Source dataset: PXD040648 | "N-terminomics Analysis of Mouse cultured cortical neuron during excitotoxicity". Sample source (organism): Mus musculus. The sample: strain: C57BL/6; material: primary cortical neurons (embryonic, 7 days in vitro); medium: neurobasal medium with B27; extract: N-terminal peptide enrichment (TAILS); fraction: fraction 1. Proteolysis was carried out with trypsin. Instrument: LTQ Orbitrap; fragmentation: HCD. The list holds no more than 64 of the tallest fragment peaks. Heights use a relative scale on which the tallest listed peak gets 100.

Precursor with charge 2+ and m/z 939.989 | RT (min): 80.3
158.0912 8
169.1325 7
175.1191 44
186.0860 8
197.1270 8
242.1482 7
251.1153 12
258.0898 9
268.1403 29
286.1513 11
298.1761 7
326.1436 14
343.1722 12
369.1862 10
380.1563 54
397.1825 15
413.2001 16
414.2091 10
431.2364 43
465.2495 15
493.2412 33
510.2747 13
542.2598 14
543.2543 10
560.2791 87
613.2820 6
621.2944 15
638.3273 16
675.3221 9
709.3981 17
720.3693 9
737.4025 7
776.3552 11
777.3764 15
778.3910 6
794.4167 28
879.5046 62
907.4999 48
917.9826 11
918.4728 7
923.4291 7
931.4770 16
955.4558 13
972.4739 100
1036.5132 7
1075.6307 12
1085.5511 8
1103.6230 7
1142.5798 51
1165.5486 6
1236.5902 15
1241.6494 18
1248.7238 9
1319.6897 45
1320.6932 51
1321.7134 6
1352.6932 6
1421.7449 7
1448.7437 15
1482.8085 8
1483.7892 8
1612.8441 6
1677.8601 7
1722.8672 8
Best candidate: (pyro)-QRELQVGIPVTDEAGQR
Chance of being right: 0.99
Modified residues: cyclisation to pyroglutamate on the N-terminus
Chemical formula: C79H131N25O28
Calculated monoisotopic mass: 1877.9595 Da
Backbone bonds with an ion: 10 of 16
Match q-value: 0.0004
Species: Mus musculus
Peak annotations:
158.0912 8 y1-17
169.1325 7 internal PV-28
175.1191 44 y1
186.0860 8 internal GQ
197.1270 8 internal PV
242.1482 7 internal LQ
251.1153 12 b2-17
258.0898 9 ?
268.1403 29 b2
286.1513 11 y2-17
298.1761 7 internal PVT
326.1436 14 ?
343.1722 12 y3-17
369.1862 10 a3
380.1563 54 b3-17
397.1825 15 b3
413.2001 16 internal PVTD
414.2091 10 y4-17
431.2364 43 y4
465.2495 15 ?
493.2412 33 b4-17
510.2747 13 ?
542.2598 14 ?
543.2543 10 y5-17
560.2791 87 y5
613.2820 6 internal PVTDEA
621.2944 15 b5-17
638.3273 16 b5
675.3221 9 ?
709.3981 17 ?
720.3693 9 b6-17
737.4025 7 ?
776.3552 11 y7
777.3764 15 ?
778.3910 6 ?
794.4167 28 b7
879.5046 62 a8
907.4999 48 b8
917.9826 11 ?
918.4728 7 ?
923.4291 7 ?
931.4770 16 prec-17^2
955.4558 13 y9-17
972.4739 100 y9
1036.5132 7 ?
1075.6307 12 a10
1085.5511 8 y10
1103.6230 7 b10
1142.5798 51 y11
1165.5486 6 ?
1236.5902 15 ?
1241.6494 18 y12
1248.7238 9 ?
1319.6897 45 b12
1320.6932 51 b12 iso1
1321.7134 6 ?
1352.6932 6 y13-17
1421.7449 7 ?
1448.7437 15 b13
1482.8085 8 ?
1483.7892 8 ?
1612.8441 6 ?
1677.8601 7 ?
1722.8672 8 ?